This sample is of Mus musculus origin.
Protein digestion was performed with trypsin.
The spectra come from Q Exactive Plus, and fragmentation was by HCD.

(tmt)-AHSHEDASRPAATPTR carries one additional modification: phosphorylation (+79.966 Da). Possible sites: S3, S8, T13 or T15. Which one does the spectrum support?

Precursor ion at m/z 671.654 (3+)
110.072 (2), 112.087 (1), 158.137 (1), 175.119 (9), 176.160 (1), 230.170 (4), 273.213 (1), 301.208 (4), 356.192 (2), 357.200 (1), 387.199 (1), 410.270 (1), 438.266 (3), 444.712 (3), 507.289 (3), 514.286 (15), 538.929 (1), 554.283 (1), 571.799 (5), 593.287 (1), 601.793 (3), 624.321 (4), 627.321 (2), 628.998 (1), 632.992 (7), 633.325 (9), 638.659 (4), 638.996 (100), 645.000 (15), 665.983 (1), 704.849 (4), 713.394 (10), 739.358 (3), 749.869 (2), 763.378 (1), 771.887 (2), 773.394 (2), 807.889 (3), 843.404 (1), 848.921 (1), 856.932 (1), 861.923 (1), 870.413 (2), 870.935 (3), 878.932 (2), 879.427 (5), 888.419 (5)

Assigned site S3: (tmt)-AHS(ph)HEDASRPAATPTR. With the modification on S3 there is a fit to y10^2+ at 514.286, y11^2+ at 571.799 and y13^2+ at 704.849; with it on S8 there is not. The ion evidence from y10^2+ at 514.286, y11^2+ at 571.799 and y7 at 713.394 matches a modified S3 and not a modification on T13. Judged by y10^2+ at 514.286, y11^2+ at 571.799 and y7 at 713.394, the fit is to S3 and not to T15.

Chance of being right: 99%
What each peak is:
precursor-H3PO4^3+	639.00
y10^2+	514.29
y7	713.39
y1	175.12
b6-H3PO4	888.42
y11^2+	571.80
y13^2+	704.85
b1	301.21
whole tag	230.17
b9-H3PO4^2+	601.79
b3-H3PO4	507.29
b15-H3PO4^2+	870.94
y15-H3PO4^2+	807.89
y14-H3PO4^2+	739.36
b6-H3PO4^2+	444.71
b2	438.27
y3-NH3	356.19
b13-H3PO4^2+	771.89
b5-H3PO4	773.39
H immonium	110.07
y12-H2O^2+	627.32
y7^2+	357.20
a1	273.21
R-NH3 immonium	112.09
precursor-NH3^3+	665.98
a2	410.27
b5-H3PO4^2+	387.20